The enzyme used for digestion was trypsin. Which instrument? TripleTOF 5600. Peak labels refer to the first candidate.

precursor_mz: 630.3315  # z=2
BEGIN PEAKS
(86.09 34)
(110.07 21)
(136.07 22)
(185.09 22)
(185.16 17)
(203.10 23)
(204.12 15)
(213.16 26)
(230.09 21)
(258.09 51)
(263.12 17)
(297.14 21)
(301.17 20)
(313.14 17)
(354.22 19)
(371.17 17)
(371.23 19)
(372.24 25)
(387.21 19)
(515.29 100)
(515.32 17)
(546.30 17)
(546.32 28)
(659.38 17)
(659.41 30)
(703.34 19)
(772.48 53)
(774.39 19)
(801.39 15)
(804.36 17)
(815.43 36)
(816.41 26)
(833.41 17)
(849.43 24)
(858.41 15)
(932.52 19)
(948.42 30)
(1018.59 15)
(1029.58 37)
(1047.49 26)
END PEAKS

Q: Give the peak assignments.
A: y5 546.32 | y6 +L 659.41 | y7 +I 772.48 | y8 +C[Carbamidomethyl] 932.52 | y9 +P 1029.58 | y9^2 515.29 | b7 801.39 | internal-C[Carbamidomethyl]IL 387.21

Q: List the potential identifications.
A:
1. ETPC[Carbamidomethyl]ILSVNVK	0.99